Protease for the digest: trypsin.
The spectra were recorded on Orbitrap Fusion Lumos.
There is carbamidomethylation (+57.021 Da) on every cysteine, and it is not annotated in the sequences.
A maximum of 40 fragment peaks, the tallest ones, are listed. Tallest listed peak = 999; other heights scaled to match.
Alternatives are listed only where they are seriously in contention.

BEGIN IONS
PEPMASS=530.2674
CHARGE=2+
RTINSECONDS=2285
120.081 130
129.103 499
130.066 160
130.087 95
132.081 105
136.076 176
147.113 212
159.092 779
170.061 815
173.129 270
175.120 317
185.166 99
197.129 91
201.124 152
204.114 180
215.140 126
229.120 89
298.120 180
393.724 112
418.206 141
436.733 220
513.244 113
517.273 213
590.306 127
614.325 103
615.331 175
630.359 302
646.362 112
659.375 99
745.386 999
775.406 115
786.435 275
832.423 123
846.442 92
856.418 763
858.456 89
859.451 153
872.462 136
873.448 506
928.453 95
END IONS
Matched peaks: 159.092 (imm W), 175.120 (y1), 201.124 (int. DL-CO), 229.120 (int. DL), 298.120 (b2-NH3), 418.206 (y3), 517.273 (y4), 630.359 (y5), 745.386 (y6), 856.418 (y7-NH3), 873.448 (y7)
Putative IDs: {"WQDLVNER": "confident"}
Calculated mass: 1058.5145 Da | Precursor error: +5.4 ppm | Cleavages seen: 6 of 7 | Neutral mass: 1058.520 Da